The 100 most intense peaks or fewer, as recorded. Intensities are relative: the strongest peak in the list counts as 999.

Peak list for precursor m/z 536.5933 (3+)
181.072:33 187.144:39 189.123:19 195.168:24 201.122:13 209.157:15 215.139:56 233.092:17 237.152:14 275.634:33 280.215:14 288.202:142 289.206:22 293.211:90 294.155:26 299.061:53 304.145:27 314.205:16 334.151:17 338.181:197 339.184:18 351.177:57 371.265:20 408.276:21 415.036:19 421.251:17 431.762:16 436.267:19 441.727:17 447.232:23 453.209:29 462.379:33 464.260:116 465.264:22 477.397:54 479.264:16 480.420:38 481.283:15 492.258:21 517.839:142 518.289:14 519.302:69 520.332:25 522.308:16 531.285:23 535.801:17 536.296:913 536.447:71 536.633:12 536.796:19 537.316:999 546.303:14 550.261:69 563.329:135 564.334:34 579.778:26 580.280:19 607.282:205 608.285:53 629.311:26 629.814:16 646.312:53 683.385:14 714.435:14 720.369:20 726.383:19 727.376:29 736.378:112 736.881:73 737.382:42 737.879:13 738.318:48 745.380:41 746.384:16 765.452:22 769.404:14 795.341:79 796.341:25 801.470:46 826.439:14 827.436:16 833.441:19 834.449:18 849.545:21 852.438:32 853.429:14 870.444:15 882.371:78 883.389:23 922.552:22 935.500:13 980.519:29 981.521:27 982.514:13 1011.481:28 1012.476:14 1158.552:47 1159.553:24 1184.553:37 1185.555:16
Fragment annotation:
y2: 338.181
y3: 453.209
y4: 550.261
y4^2+: 275.634
y5: 607.282
y5^2+: 304.145
y6: 738.318
y7: 795.341
y8: 882.371
b1: 181.072
b2: 294.155
b3: 351.177
b4: 464.260
b5: 563.329
b8: 870.444
b8-18: 852.438
a4: 436.267
y2 13C: 339.184
b4 13C: 465.264
b5 13C: 564.334
y5 13C: 608.285
y7 13C: 796.341
Candidate sequences:
1. (+43.01)-HIGLVYSGMGPDYR (prob. 99%)
Mods: carbamylation on the N-terminus; Formula: C71H106N20O21S; Monoisotopic mass: 1606.7562 Da; Precursor mass error: +1.2 ppm; Explained intensity: 24%; Cleavages seen: 12 of 13; Measured neutral mass: 1606.758 Da; Residues the ladder does not order: Y13-R14

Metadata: Organism of origin: Homo sapiens. Experimental condition: strain: BT-474; material: cultured breast cancer cells; extract: full proteome, hydrophilic strong anion exchange fractionation; fraction: 15. The digest was prepared with trypsin. Fragmentation by HCD.